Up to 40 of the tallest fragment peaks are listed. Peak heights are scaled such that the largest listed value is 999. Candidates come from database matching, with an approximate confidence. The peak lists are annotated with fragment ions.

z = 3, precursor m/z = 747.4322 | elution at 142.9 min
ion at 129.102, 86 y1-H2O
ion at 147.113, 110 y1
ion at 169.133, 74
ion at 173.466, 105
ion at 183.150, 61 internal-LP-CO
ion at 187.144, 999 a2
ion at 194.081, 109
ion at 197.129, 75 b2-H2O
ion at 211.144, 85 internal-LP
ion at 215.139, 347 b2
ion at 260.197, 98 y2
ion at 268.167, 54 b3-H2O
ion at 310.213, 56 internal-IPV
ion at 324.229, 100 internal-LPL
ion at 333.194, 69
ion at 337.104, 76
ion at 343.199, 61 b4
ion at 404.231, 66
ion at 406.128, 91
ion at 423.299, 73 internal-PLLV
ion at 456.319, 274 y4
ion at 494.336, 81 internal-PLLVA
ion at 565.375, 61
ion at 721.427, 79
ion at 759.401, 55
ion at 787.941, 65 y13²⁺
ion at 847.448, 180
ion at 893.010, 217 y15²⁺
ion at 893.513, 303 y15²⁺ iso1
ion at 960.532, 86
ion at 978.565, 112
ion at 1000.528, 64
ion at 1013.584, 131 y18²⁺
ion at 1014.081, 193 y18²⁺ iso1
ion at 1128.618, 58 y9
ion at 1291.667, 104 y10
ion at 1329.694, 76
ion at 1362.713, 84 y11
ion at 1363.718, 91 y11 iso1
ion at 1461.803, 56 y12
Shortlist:
* TLAGLPLLVAYK(+58.01)EDEIPVLK - 35%
Measured neutral mass: 2239.275 Da

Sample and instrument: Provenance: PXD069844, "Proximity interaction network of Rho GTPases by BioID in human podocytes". The sample was obtained from Homo sapiens. Conditions of this sample: material: immortalized podocytes, streptavidin pulldown. Proteolysis: trypsin. Data acquired on Orbitrap Fusion.